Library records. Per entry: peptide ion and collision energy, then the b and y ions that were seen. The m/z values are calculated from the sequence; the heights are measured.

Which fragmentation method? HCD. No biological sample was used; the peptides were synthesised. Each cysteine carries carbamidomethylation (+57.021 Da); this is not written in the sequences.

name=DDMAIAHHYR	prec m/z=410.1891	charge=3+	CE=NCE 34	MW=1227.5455
Ion m/z	Abund	Annotation
175.119	64	y1
231.061	42	b2
238.124	22	y3^2+
306.654	100	y4^2+
338.182	42	y2
342.172	84	y5^2+
362.102	5	b3
398.714	51	y6^2+
433.139	2	b4
434.233	73	y7^2+
475.241	93	y3
499.753	17	y8^2+
557.267	2	y9^2+
612.300	46	y4
683.337	70	y5
796.421	13	y6
867.458	9	y7

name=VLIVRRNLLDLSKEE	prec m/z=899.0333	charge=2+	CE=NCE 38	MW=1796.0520
Ion m/z	Abund	Annotation
148.060	1	y1
213.160	17	b2
277.103	1	y2
326.244	5	b3
405.198	8	y3
425.312	1	b4
426.282	4	b7^2+
482.824	3	b8^2+
492.230	4	y4
539.366	3	b9^2+
581.413	2	b5
596.880	100	b10^2+
605.314	3	y5
653.422	2	b11^2+
696.938	2	b12^2+
720.341	2	y6
736.415	1	y12^2+
737.514	2	b6
760.985	16	b13^2+
825.507	8	b14^2+
1077.725	1	b9
1192.752	3	b10
1216.653	2	y10

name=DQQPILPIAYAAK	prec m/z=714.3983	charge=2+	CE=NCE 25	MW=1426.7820
Ion m/z	Abund	Annotation
244.093	27	b2
372.151	21	b3
523.287	1	y5
528.826	8	y10^2+
592.856	5	y11^2+
695.372	1	b6
733.424	23	y7
846.508	9	y8
959.592	4	y9
1056.645	100	y10
1184.704	6	y11

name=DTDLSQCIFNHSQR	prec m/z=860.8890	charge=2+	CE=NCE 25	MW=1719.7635
Ion m/z	Abund	Annotation
175.119	25	y1
303.178	17	y2
332.109	83	b3
390.210	58	y3
445.193	33	b4
527.268	50	y4
532.225	25	b5
595.280	25	y9^2+
638.796	75	y10^2+
641.311	58	y5
660.284	8	b6
695.338	92	y11^2+
752.852	42	y12^2+
788.380	100	y6
803.376	67	y13^2+
820.314	25	b7
901.464	50	y7
933.398	17	b8
1061.495	83	y8
1189.553	42	y9
1276.585	83	y10
1331.568	17	b11

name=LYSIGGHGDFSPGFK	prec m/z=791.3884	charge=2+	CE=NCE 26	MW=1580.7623
Ion m/z	Abund	Annotation
147.113	8	y1
277.155	17	b2
294.181	8	y2
351.203	5	y3
364.187	25	b3
448.255	46	y4
496.235	5	y9^2+
524.746	4	y10^2+
535.287	13	y5
553.257	21	y11^2+
567.764	2	b11^2+
609.799	30	y12^2+
644.801	4	b13^2+
653.315	100	y13^2+
682.356	20	y6
718.336	4	b14^2+
728.373	14	b7
734.846	34	y14^2+
785.394	4	b8
797.383	5	y7
854.404	27	y8
900.421	12	b9
991.463	18	y9
1047.489	9	b10
1048.485	20	y10
1105.506	61	y11
1134.521	21	b11
1218.590	9	y12
1288.596	6	b13
1305.622	22	y13
1435.664	9	b14

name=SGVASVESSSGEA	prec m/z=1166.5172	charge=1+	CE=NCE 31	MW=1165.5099
Ion m/z	Abund	Annotation
244.129	100	b3
315.166	94	b4
363.151	22	y4
402.198	72	b5
450.183	24	y5
501.267	49	b6
537.215	25	y6
630.309	56	b7
666.258	42	y7
717.341	46	b8
765.326	21	y8
1077.469	18	b12

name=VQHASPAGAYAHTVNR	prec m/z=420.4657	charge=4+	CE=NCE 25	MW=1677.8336
Ion m/z	Abund	Annotation
175.119	12	y1
262.135	12	b5^2+
287.484	5	y7^3+
289.162	6	y2
310.661	38	b6^2+
311.163	16	y8^3+
313.672	31	y5^2+
346.180	6	b7^2+
349.191	16	y6^2+
365.193	13	b3
374.690	4	b8^2+
386.200	36	y11^3+
388.230	12	y3
430.722	34	y7^2+
436.230	12	b4
466.241	12	y8^2+
484.576	7	y14^3+
489.278	33	y4
494.752	100	y9^2+
523.262	55	b5
530.270	59	y10^2+
578.797	35	y11^2+
626.337	38	y5
697.374	21	y6
748.374	6	b8
860.437	7	y7

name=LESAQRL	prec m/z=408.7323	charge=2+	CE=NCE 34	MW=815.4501
Ion m/z	Abund	Annotation
132.102	6	y1
243.134	20	b2
288.203	4	y2
330.166	2	b3
343.185	2	b6^2+
352.190	3	y6^2+
416.262	6	y3
487.299	9	y4
574.331	100	y5
685.363	11	b6
703.373	31	y6

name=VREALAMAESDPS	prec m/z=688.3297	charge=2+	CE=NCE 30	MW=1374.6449
Ion m/z	Abund	Annotation
106.050	1	y1
203.103	100	y2
318.130	9	y3
385.219	4	b3
386.213	3	b7^2+
405.162	4	y4
421.731	5	b8^2+
486.253	4	b9^2+
529.769	2	b10^2+
569.341	6	b5
640.378	13	b6
771.418	20	b7
842.455	14	b8
971.498	11	b9
1058.530	7	b10
1173.557	74	b11

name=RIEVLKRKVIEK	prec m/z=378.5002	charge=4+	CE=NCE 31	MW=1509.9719
Ion m/z	Abund	Annotation
147.113	26	y1
200.121	2	b3^2+
270.192	36	b2
276.155	11	y2
299.199	2	b7^3+
338.566	10	y8^3+
341.898	2	b8^3+
371.589	11	y9^3+
374.921	6	b9^3+
386.756	7	y6^2+
389.239	9	y3
399.235	100	b3
412.615	16	b10^3+
448.295	2	b7^2+
450.803	50	y7^2+
452.298	3	y11^3+
455.629	25	b11^3+
488.308	2	y4
498.303	36	b4
507.345	54	y8^2+
512.343	10	b8^2+
556.879	11	y9^2+
561.877	10	b9^2+
611.388	3	b5
616.403	2	y5
618.419	6	b10^2+
621.401	3	y10^2+
772.504	4	y6